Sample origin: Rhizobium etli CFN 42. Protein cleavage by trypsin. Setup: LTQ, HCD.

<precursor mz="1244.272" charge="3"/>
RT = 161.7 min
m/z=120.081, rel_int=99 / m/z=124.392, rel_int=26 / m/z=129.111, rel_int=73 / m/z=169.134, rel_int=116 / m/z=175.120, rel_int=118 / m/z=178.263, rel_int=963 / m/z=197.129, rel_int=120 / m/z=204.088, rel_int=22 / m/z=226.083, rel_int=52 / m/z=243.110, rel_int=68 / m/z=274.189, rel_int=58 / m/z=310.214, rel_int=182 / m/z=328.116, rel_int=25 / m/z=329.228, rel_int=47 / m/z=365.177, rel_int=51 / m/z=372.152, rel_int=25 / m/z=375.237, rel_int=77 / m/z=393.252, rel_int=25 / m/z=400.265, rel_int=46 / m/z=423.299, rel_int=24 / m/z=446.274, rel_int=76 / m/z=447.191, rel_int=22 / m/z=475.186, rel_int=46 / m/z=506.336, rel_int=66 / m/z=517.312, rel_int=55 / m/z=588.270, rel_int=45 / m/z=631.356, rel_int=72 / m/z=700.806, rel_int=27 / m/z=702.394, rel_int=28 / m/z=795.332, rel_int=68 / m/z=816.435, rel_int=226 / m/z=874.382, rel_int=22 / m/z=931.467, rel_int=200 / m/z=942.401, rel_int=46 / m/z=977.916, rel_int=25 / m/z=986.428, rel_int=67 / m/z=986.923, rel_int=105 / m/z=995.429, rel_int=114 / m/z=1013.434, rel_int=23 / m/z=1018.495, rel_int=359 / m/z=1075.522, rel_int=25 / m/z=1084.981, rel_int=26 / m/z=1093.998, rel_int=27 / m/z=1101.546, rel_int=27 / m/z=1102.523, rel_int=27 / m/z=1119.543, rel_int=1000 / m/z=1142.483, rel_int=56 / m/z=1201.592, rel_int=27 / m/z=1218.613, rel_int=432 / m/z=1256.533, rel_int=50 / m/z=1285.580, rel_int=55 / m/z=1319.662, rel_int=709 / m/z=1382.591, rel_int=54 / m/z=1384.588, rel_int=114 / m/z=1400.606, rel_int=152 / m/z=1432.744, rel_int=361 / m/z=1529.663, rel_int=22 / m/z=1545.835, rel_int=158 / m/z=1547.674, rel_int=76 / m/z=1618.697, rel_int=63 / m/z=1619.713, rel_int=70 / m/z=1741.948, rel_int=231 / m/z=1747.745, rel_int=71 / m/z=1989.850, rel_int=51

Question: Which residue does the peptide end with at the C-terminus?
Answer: That is arginine (R).

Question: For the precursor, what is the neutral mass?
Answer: 3729.794 Da; that is (m/z − 1.00728) times 3.

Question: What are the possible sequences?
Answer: EESFLPHGTDTADFAENQPVLLTVTSDNANAATVR
Probability: 99%

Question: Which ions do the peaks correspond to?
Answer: 1119.54 (y11+), 1319.66 (y13+), 1218.61 (y12+), 1432.74 (y14+), 1018.50 (y10+), 1741.95 (y17+), 816.44 (y8+), 931.47 (y9+), 310.21 (int PVL), 1545.84 (y15+), 1400.61 (b13+), 197.13 (int PV), 175.12 (y1+), 169.13 (int PV-CO), 995.43 (b18++), 986.92 (b18-NH3++), 120.08 (immonium F), 375.24 (y3+), 446.27 (y4+), 1547.67 (b14+), 631.36 (y6+), 1747.75 (b16+), 1619.71 (b15+ iso1), 243.11 (int NQ), 986.43 (b18-H2O++), 1618.70 (b15+), 274.19 (y2+), 517.31 (y5+), 1285.58 (b12+), 1382.59 (b13-H2O+), 1989.85 (b18+), 475.19 (b4-H2O+), 588.27 (b5-H2O+), 702.39 (y7+), 700.81 (b13++), 1102.52 (y11-NH3+), 1201.59 (y12-NH3+), 1101.55 (y11-H2O+), 1084.98 (b20-NH3++), 372.15 (int ENQ), 328.12 (b3-H2O+), 423.30 (int PVLL), 1529.66 (b14-H2O+), 874.38 (b16++)

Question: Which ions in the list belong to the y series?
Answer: y1, y2, y3, y4, y5, y6, y7, y8, y9, y10, y11, y12, y13, y14, y15 and y17.